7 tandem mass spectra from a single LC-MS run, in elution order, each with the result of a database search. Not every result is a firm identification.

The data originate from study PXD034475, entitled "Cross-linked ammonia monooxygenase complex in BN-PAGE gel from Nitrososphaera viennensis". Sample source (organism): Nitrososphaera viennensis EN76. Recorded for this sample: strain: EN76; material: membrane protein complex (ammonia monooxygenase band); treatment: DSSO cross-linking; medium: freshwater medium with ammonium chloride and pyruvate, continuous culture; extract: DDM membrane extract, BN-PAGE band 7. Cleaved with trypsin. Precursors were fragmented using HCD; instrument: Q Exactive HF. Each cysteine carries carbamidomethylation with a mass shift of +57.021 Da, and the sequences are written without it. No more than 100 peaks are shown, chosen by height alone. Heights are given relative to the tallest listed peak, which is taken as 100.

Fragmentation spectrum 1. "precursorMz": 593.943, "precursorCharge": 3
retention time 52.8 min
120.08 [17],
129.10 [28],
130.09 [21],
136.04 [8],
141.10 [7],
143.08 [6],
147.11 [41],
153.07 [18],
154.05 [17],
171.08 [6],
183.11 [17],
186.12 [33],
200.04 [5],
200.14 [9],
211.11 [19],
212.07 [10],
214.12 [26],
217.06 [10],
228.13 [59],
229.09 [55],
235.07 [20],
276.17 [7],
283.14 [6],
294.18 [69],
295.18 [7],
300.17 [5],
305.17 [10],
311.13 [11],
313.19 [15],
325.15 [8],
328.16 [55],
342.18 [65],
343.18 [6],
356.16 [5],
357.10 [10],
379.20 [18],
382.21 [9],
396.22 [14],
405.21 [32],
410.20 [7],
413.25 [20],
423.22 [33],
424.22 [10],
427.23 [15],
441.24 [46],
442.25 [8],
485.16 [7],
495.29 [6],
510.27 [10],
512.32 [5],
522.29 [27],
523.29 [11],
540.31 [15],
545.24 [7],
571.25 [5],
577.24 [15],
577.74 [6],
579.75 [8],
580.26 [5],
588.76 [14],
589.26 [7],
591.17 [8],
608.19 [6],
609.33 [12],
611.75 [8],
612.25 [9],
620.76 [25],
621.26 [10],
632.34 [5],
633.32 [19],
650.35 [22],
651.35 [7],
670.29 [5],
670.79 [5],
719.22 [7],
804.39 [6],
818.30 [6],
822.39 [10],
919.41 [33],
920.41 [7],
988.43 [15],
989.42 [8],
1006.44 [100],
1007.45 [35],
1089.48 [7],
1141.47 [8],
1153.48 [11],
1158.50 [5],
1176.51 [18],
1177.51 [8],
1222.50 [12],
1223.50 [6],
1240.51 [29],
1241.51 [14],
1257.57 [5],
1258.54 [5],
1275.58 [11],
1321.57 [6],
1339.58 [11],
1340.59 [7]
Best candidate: INNVVSM[+15.9949]SD[-18.0106]GDQVEFK [likely] or INNVVSM[+15.9949]SDGD[-18.0106]QVEFK [long shot] or INNVVSM[+15.9949]S[-18.0106]DGDQVEFK [long shot]
The fragments leave the site open.
Peak assignments for the leading candidate: 120.08 imm(F) | 129.10 y(1)-H2O | 130.09 y(1)-NH3 | 147.11 y(1) | 186.12 internal-NV-CO | 200.14 a(2) | 211.11 b(2)-NH3 | 214.12 internal-NV | 217.06 internal-SM[+15.9949]-H2O | 228.13 b(2) | 229.09 internal-NN | 235.07 internal-SM[+15.9949] | 276.17 y(2)-H2O | 294.18 y(2) | 295.18 y(2) isotope | 313.19 internal-NVV | 325.15 b(3)-NH3 | 328.16 internal-NNV | 342.18 b(3) | 343.18 b(3) isotope | 357.10 internal-SD[-18.0106]GD | 405.21 y(3)-H2O | 413.25 a(4) | 423.22 y(3) | 424.22 b(4)-NH3 | 427.23 internal-NNVV | 441.24 b(4) | 442.25 b(4) isotope | 512.32 a(5) | 522.29 y(4) | 540.31 b(5) | 545.24 y(10)-CH4SO^2+ | 577.24 y(10)^2+ | 577.74 y(10)^2+ isotope | 588.76 y(11)-CH4SO^2+ | 589.26 y(11)-CH4SO^2+ isotope | 609.33 b(6)-H2O | 611.75 y(11)-H2O^2+ | 612.25 y(11)-H2O^2+ isotope | 620.76 y(11)^2+ | 621.26 y(11)^2+ isotope | 632.34 y(5)-H2O | 633.32 y(5)-NH3 | 650.35 y(5) | 651.35 y(5) isotope | 670.29 y(12)^2+ | 670.79 y(12)^2+ isotope | 804.39 y(7)-H2O | 822.39 y(7) | 919.41 y(8) | 920.41 y(8) isotope | 988.43 y(9)-H2O | 989.42 y(9)-NH3 | 1006.44 y(9) | 1007.45 y(9) isotope | 1089.48 y(10)-CH4SO | 1153.48 y(10) | 1176.51 y(11)-CH4SO | 1177.51 y(11)-CH4SO isotope | 1222.50 y(11)-H2O | 1223.50 y(11)-H2O isotope | 1240.51 y(11) | 1241.51 y(11) isotope | 1258.54 b(12) | 1275.58 y(12)-CH4SO | 1321.57 y(12)-H2O | 1339.58 y(12) | 1340.59 y(12) isotope

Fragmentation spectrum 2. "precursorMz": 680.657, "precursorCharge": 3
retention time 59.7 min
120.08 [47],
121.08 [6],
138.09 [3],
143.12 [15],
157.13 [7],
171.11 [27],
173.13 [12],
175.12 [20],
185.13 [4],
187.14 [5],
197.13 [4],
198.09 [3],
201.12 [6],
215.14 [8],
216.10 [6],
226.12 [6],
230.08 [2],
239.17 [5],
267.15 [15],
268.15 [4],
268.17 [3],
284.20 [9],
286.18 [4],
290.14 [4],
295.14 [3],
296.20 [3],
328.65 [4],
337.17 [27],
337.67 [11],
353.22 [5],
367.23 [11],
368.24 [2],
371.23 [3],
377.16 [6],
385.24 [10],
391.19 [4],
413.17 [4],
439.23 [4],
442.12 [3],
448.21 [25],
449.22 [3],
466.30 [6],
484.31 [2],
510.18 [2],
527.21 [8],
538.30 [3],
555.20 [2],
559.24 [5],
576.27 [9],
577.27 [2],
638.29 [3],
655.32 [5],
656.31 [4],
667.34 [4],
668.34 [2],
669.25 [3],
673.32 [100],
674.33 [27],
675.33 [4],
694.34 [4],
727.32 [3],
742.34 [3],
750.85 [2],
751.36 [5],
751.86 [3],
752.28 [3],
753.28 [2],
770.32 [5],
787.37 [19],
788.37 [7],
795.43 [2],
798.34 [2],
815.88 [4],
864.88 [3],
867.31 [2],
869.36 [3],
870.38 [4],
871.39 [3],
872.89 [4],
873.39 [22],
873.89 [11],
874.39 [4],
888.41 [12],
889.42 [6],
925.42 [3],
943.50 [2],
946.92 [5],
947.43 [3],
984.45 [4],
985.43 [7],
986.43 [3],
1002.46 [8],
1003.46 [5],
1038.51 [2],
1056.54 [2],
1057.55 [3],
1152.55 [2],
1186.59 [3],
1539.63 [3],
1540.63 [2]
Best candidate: VAITVNDN[-17.0265]DLNTNPQGTDR [long shot] or VAITVN[-17.0265]DNDLNTNPQGTDR [long shot]
The fragments leave the site open.
Peak assignments for the leading candidate: 143.12 a(2) | 157.13 internal-AI-CO | 171.11 b(2) | 173.13 internal-TV-CO | 175.12 y(1) | 185.13 internal-AI | 187.14 internal-IT-CO | 197.13 internal-IT-H2O | 201.12 internal-TV | 215.14 internal-IT | 216.10 y(4)-NH3^2+ | 226.12 internal-PQ | 230.08 internal-ND | 284.20 b(3) | 286.18 internal-AIT | 290.14 y(2) | 328.65 y(6)-NH3^2+ | 337.17 y(6)^2+ | 337.67 y(6)^2+ isotope | 367.23 b(4)-H2O | 368.24 b(4)-H2O isotope | 385.24 b(4) | 391.19 y(3) | 442.12 internal-NDN[-17.0265]D | 448.21 y(4) | 449.22 y(4) isotope | 466.30 b(5)-H2O | 484.31 b(5) | 559.24 y(5)-NH3 | 576.27 y(5) | 577.27 y(5) isotope | 655.32 y(6)-H2O | 673.32 y(6) | 674.33 y(6) isotope | 675.33 y(6) 2nd isotope | 787.37 y(7) | 788.37 y(7) isotope | 870.38 y(16)-NH3^2+ | 888.41 y(8) | 889.42 y(8) isotope | 925.42 b(9) | 984.45 y(9)-H2O | 985.43 y(9)-NH3 | 986.43 y(9)-NH3 isotope | 1002.46 y(9) | 1003.46 y(9) isotope | 1038.51 b(10) | 1152.55 b(11) | 1539.63 y(14)-NH3 | 1540.63 y(14)-NH3 isotope

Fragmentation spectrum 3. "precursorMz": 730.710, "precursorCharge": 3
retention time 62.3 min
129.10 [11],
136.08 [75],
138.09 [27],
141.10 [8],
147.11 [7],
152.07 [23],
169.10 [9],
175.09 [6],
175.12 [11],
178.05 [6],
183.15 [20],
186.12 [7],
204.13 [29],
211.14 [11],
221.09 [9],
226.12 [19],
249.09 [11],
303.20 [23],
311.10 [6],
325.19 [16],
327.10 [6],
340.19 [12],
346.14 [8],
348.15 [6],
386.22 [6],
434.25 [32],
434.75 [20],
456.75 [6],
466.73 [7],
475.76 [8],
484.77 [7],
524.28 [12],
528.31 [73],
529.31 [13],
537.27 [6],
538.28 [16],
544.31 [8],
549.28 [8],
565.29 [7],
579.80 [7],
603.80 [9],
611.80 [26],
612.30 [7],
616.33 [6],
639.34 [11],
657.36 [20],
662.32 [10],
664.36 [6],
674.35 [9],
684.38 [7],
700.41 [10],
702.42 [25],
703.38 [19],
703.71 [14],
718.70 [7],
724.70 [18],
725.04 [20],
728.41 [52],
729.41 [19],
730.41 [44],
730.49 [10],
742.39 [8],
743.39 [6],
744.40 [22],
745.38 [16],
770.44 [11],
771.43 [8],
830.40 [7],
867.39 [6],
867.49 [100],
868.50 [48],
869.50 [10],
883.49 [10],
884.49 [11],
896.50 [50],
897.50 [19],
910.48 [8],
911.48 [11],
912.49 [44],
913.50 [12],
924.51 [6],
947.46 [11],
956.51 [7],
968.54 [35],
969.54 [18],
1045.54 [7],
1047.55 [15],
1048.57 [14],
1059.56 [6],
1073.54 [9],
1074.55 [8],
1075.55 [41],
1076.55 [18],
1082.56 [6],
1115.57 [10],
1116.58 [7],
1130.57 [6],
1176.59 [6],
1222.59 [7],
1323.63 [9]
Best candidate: YPRPTLP[+15.9949]AYM[+15.9949]TPIEPQVGK [toss-up] or YP[+15.9949]RPTLPAYM[+15.9949]TPIEPQVGK [long shot] or YPRP[+15.9949]TLPAYM[+15.9949]TPIEPQVGK [long shot]
The fragments leave the site open.
Peak assignments for the leading candidate: 129.10 y(1)-H2O | 136.08 imm(Y) | 147.11 y(1) | 183.15 internal-PI-CO | 186.12 y(2)-H2O | 204.13 y(2) | 211.14 internal-PI | 221.09 internal-M[+15.9949]T-CO | 226.12 internal-PQ | 249.09 internal-M[+15.9949]T | 303.20 y(3) | 311.10 internal-YM[+15.9949] | 325.19 internal-PQV | 340.19 internal-PIE | 346.14 internal-M[+15.9949]TP | 348.15 internal-P[+15.9949]AY | 434.25 y(8)^2+ | 434.75 y(8)^2+ isotope | 456.75 b(8)^2+ | 475.76 y(9)-H2O^2+ | 484.77 y(9)^2+ | 528.31 y(5) | 529.31 y(5) isotope | 538.28 b(9)^2+ | 549.28 y(10)-H2O^2+ | 565.29 internal-PIEPQ | 611.80 b(10)^2+ | 612.30 b(10)^2+ isotope | 639.34 y(6)-H2O | 657.36 y(6) | 662.32 b(11)^2+ | 664.36 internal-PIEPQV | 700.41 a(6) | 724.70 precursor-H2O^3+ | 725.04 precursor-H2O^3+ isotope | 728.41 b(6) | 729.41 b(6) isotope | 770.44 y(7) | 771.43 y(7) isotope | 867.49 y(8) | 868.50 y(8) isotope | 869.50 y(8) 2nd isotope | 884.49 a(8) | 912.49 b(8) | 913.50 b(8) isotope | 968.54 y(9) | 969.54 y(9) isotope | 1047.55 a(9) | 1075.55 b(9) | 1076.55 b(9) isotope | 1115.57 y(10) | 1116.58 y(10) isotope | 1222.59 b(10) | 1323.63 b(11)

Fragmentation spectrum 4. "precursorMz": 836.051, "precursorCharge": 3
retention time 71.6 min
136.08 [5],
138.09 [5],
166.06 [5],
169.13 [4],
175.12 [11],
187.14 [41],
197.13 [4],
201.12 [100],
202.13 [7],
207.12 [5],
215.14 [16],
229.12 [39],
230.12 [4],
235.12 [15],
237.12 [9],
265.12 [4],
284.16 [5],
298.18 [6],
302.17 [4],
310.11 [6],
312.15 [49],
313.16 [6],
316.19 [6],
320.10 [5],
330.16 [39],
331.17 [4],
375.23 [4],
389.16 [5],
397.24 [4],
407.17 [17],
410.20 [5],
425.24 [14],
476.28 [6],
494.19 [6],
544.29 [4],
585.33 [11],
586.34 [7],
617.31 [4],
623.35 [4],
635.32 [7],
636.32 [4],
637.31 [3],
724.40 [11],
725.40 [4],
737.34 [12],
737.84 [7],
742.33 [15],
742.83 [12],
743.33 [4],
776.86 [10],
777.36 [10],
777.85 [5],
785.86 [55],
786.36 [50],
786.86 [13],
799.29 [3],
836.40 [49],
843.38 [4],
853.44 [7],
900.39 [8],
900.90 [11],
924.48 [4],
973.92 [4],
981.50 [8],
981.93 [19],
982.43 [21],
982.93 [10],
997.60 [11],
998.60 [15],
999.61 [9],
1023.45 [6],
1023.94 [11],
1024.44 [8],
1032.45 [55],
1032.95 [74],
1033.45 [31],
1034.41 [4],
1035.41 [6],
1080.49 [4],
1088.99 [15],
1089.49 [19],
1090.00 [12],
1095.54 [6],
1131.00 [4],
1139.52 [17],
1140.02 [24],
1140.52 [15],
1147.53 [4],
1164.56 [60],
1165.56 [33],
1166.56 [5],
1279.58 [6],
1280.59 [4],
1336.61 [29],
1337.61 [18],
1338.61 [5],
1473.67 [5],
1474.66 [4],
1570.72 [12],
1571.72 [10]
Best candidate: DITITYNDPHGDS[-18.0106]NGAETFTSIR [very likely]
Peak assignments: 136.08 imm(Y) | 175.12 y(1) | 187.14 internal-IT-CO | 197.13 internal-IT-H2O | 201.12 a(2) | 202.13 a(2) isotope | 207.12 internal-PH-CO | 215.14 internal-IT | 229.12 b(2) | 230.12 b(2) isotope | 235.12 internal-PH | 237.12 internal-TY-CO | 265.12 internal-TY | 298.18 internal-TIT-H2O | 302.17 a(3) | 310.11 internal-HGD | 312.15 b(3)-H2O | 313.16 b(3)-H2O isotope | 316.19 internal-TIT | 330.16 b(3) | 331.17 b(3) isotope | 375.23 y(3) | 407.17 internal-DPHG | 425.24 b(4)-H2O | 476.28 y(4) | 494.19 internal-TYND | 544.29 b(5) | 623.35 y(5) | 724.40 y(6) | 725.40 y(6) isotope | 737.34 y(14)^2+ | 737.84 y(14)^2+ isotope | 776.86 y(15)-H2O^2+ | 777.36 y(15)-H2O^2+ isotope | 777.85 y(15)-H2O^2+ 2nd isotope | 785.86 y(15)^2+ | 786.36 y(15)^2+ isotope | 786.86 y(15)^2+ 2nd isotope | 843.38 y(16)^2+ | 853.44 y(7) | 924.48 y(8) | 981.50 y(9) | 981.93 y(18)^2+ | 982.43 y(18)^2+ isotope | 982.93 y(18)^2+ 2nd isotope | 1023.45 y(19)-H2O^2+ | 1023.94 y(19)-NH3^2+ | 1024.44 y(19)-NH3^2+ isotope | 1032.45 y(19)^2+ | 1032.95 y(19)^2+ isotope | 1033.45 y(19)^2+ 2nd isotope | 1088.99 y(20)^2+ | 1089.49 y(20)^2+ isotope | 1090.00 y(20)^2+ 2nd isotope | 1095.54 y(10) | 1131.00 y(21)-NH3^2+ | 1139.52 y(21)^2+ | 1140.02 y(21)^2+ isotope | 1140.52 y(21)^2+ 2nd isotope | 1147.53 y(11)-NH3 | 1164.56 y(11) | 1165.56 y(11) isotope | 1166.56 y(11) 2nd isotope | 1279.58 y(12) | 1280.59 y(12) isotope | 1336.61 y(13) | 1337.61 y(13) isotope | 1338.61 y(13) 2nd isotope | 1473.67 y(14) | 1474.66 y(14) isotope | 1570.72 y(15) | 1571.72 y(15) isotope

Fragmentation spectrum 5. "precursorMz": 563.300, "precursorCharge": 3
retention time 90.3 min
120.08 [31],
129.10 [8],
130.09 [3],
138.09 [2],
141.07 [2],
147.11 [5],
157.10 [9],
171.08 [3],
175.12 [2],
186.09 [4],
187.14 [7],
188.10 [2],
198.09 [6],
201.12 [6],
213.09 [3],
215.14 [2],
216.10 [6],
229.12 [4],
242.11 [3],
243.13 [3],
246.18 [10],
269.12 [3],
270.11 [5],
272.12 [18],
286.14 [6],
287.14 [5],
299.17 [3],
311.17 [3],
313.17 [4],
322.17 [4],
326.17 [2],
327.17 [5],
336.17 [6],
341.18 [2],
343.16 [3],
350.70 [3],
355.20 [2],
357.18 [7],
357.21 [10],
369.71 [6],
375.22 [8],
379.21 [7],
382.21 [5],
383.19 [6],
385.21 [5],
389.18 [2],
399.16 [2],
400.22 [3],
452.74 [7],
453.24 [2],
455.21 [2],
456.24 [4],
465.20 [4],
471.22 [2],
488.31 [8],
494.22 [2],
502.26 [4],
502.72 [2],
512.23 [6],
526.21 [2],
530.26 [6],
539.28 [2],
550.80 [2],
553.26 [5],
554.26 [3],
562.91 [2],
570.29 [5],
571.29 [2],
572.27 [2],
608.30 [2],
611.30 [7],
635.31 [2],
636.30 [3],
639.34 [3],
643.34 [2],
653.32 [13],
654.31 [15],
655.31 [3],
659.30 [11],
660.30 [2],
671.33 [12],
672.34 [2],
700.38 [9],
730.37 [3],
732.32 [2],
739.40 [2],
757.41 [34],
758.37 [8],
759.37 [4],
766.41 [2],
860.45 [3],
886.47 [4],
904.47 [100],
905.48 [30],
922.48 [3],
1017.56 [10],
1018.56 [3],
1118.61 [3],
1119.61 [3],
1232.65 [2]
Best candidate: VGDLANTIFGT[-18.0106]EIEVK [toss-up] or VGDLANTIFGTE[-18.0106]IEVK [long shot]
The fragments leave the site open.
Peak assignments for the leading candidate: 120.08 imm(F) | 129.10 a(2) | 130.09 y(1)-NH3 | 141.07 internal-GT[-18.0106] | 147.11 y(1) | 157.10 b(2) | 186.09 internal-AN | 187.14 internal-TI-CO | 188.10 internal-NT-CO | 198.09 internal-NT-H2O | 201.12 internal-DL-CO | 213.09 internal-T[-18.0106]E | 215.14 internal-TI | 216.10 internal-NT | 229.12 internal-DL | 243.13 internal-EI | 246.18 y(2) | 269.12 internal-ANT-H2O | 270.11 internal-GT[-18.0106]E | 272.12 b(3) | 286.14 internal-GDL | 287.14 internal-ANT | 299.17 internal-LAN | 326.17 internal-T[-18.0106]EI | 350.70 y(6)^2+ | 357.18 internal-GDLA | 357.21 y(3)-H2O | 375.22 y(3) | 379.21 y(7)^2+ | 383.19 internal-GT[-18.0106]EI | 385.21 b(4) | 400.22 internal-LANT | 452.74 y(8)^2+ | 453.24 y(8)^2+ isotope | 455.21 internal-T[-18.0106]EIE | 456.24 b(5) | 488.31 y(4) | 550.80 y(10)-H2O^2+ | 553.26 b(6)-NH3 | 570.29 b(6) | 571.29 b(6) isotope | 643.34 y(12)-H2O^2+ | 653.32 b(7)-H2O | 654.31 b(7)-NH3 | 655.31 b(7)-NH3 isotope | 671.33 b(7) | 672.34 b(7) isotope | 700.38 y(6) | 739.40 y(7)-H2O | 757.41 y(7) | 766.41 y(14)^2+ | 886.47 y(8)-H2O | 904.47 y(8) | 905.48 y(8) isotope | 1017.56 y(9) | 1018.56 y(9) isotope | 1118.61 y(10) | 1119.61 y(10) isotope | 1232.65 y(11)

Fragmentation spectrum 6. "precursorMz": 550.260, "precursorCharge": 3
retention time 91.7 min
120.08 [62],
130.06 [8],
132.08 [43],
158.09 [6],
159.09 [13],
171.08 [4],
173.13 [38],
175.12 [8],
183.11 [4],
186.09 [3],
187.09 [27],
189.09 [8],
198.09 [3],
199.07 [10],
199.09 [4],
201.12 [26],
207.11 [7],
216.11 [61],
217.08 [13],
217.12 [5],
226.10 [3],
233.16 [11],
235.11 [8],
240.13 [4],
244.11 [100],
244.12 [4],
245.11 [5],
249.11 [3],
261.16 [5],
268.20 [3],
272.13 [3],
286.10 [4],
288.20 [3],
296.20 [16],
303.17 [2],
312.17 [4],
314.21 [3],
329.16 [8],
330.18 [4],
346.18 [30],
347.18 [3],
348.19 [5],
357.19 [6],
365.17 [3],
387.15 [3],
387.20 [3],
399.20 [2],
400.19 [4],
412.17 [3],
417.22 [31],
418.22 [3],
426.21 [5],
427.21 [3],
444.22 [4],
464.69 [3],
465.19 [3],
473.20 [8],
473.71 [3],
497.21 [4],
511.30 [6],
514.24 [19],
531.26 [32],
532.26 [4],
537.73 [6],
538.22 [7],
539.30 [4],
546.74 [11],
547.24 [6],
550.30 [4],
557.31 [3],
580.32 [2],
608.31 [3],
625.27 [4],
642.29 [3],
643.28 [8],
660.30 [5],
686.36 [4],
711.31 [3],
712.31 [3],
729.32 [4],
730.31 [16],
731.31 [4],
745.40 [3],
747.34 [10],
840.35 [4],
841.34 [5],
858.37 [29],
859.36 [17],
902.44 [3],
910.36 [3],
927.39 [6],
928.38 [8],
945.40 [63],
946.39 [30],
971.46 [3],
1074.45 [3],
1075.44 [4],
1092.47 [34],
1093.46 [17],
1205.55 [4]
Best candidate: unknown

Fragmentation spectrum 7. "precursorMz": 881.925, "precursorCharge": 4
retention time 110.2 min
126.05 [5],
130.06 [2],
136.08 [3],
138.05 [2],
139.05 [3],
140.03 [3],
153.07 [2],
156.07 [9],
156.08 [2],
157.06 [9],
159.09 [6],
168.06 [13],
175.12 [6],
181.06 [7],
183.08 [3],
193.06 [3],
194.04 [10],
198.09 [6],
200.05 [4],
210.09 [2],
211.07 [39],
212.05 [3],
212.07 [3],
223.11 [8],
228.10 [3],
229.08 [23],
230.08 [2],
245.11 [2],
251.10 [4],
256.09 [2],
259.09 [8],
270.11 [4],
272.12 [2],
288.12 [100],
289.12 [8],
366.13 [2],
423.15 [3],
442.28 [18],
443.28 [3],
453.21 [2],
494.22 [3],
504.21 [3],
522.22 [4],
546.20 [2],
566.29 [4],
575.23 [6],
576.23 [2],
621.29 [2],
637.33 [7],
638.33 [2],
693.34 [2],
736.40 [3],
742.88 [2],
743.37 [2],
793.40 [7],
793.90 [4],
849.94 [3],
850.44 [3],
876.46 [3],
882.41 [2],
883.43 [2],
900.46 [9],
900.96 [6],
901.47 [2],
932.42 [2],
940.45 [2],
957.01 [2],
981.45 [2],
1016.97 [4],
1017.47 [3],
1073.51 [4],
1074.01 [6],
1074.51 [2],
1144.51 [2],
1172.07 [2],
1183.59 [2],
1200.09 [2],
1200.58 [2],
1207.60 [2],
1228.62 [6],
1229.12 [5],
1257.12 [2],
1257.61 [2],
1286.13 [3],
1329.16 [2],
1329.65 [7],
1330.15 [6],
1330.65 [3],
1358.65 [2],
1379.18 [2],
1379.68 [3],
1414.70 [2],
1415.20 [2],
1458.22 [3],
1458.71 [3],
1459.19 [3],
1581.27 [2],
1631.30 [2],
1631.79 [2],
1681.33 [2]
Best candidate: DSAFTPAHWW[+15.9949]LYSHFVALPVGWGM[+15.9949]VAIYDR [long shot] or DSAFTPAHW[+15.9949]WLYSHFVALPVGWGM[+15.9949]VAIYDR [long shot]
The fragments leave the site open.
Peak assignments for the leading candidate: 136.08 imm(Y) | 159.09 imm(W) | 175.12 y(1) | 256.09 b(3)-H2O | 453.21 y(3) | 494.22 a(5) | 504.21 b(5)-H2O | 522.22 b(5) | 566.29 y(4) | 637.33 y(5) | 638.33 y(5) isotope | 736.40 y(6) | 876.46 y(8)-CH4SO | 940.45 y(8) | 981.45 b(16)^2+ | 1016.97 b(17)^2+ | 1017.47 b(17)^2+ isotope | 1073.51 b(18)^2+ | 1074.01 b(18)^2+ isotope | 1074.51 b(18)^2+ 2nd isotope | 1200.09 b(21)^2+ | 1200.58 b(21)^2+ isotope